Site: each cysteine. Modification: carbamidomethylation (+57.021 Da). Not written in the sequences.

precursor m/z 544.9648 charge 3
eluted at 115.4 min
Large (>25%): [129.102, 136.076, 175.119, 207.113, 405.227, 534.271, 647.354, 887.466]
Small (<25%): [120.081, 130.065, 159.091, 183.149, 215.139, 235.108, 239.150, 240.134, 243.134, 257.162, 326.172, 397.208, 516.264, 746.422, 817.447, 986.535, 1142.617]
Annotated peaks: y1 175.119, y3 405.227, y4 534.271, y5 647.354, y6 746.422, y10 1142.617, b2 235.108, b8 887.466, b9 986.535, y2-NH3 257.162, y4-H2O 516.264, a2 207.113, internal IE-CO 215.139, internal IE 243.134, internal PID 326.172, internal PIDA 397.208, imm(Y) 136.076
Likeliest peptide: YAQKPIDAVIEMVR
P(correct): 0.99
Chemical formula: C73H121N19O21S | Error: +1.3 ppm | Bonds covered: 7 of 13 | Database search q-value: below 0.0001 | Protein match: Staphylococcal nuclease domain-containing protein 1 (tsn-1, Q19328) | Position in protein: 190-203 | Stretches of unproven order: Y1-A2, Q3-K4, P5-A8, M12-V13

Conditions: Biological source: Caenorhabditis elegans. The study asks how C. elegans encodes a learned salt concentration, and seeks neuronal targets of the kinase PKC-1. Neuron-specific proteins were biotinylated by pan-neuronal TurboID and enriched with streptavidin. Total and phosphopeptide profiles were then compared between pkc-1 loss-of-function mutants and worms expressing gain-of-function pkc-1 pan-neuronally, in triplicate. Recorded for this sample: material: whole animals, neuronal proteins labelled by TurboID; genotype: pan-neuronal pkc-1(A160E) gain of function; pan-neuronal TurboID; time: young adult; extract: streptavidin-enriched proteins, total peptides. Digestion: trypsin. Run on Q Exactive HF, fragmented with HCD.